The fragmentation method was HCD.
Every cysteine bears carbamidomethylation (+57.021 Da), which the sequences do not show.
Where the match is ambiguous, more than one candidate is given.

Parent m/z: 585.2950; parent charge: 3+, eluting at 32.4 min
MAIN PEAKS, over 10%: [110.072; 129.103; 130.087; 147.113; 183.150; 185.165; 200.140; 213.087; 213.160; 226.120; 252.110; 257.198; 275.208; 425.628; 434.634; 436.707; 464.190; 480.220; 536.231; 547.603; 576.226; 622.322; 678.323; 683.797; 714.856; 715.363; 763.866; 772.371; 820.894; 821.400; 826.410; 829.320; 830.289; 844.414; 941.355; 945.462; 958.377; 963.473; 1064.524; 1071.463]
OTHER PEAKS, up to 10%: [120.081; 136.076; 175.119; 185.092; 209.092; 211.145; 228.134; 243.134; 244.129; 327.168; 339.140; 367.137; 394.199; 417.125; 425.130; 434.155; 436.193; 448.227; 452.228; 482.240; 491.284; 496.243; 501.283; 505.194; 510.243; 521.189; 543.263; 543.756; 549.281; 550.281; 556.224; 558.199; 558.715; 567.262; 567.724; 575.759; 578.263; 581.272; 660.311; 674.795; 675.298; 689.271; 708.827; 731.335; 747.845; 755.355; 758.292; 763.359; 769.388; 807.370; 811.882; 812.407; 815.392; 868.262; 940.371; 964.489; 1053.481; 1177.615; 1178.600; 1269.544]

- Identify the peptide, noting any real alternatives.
  LPDGGHLTHGFMTDKK
Posterior probability: 99%

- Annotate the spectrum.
  129.103 is y(1)-H2O | 275.208 is y(2) | 147.113 is y(1) | 826.410 is y(7) | 110.072 is Imm-H | 772.371 is y(14)++ | 130.087 is y(1)-NH3 | 715.363 is y(13)++ isotope | 257.198 is y(2)-H2O | 945.462 is y(8)-H2O | 714.856 is y(13)++ | 1064.524 is y(9) | 547.603 is y(15)+++ | 464.190 is internal PDGGH | 183.150 is a(2) | 821.400 is y(15)++ isotope | 963.473 is y(8) | 622.322 is y(5) | 763.866 is y(14)-NH3++ | 252.110 is internal GGH | 820.894 is y(15)++ | 367.137 is internal DGGH | 482.240 is y(8)++ | 769.388 is y(6) | 731.335 is b(14)-H2O++ | 1177.615 is y(10) | 811.882 is y(15)-H2O++ | 120.081 is Imm-F | 211.145 is b(2) | 491.284 is y(4) | 763.359 is y(14)-H2O++